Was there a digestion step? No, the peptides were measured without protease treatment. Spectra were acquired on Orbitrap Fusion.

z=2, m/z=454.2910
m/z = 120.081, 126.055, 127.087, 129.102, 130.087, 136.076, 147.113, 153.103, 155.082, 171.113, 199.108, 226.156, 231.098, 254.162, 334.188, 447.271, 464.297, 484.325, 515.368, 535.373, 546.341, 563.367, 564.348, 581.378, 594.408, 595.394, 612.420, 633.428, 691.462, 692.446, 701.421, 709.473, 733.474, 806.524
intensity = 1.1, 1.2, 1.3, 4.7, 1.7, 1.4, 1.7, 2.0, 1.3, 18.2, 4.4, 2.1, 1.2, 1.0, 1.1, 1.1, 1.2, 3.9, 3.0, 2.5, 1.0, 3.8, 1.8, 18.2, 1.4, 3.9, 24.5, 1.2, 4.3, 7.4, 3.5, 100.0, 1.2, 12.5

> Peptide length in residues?
8 residues in total.

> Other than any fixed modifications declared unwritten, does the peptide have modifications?
No reportable modification.

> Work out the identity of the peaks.
147.113 -> y1+ +K | 515.368 -> y4+ +RLV | 612.420 -> y5+ +P | 709.473 -> y6+ +P | 806.524 -> y7+ +P | 199.108 -> b2+ +TP | 129.102 -> y1-H2O+ | 130.087 -> y1-NH3+ | 595.394 -> y5-NH3+ | 692.446 -> y6-NH3+ | 171.113 -> a2+ | 254.162 -> internal-PR | 464.297 -> internal-PPRL | 563.367 -> internal-PPRLV

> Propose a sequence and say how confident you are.
TPPPRLVK
Assignment confidence: high
Close rivals: nothing close

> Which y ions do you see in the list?
y1, y4, y5, y6 and y7.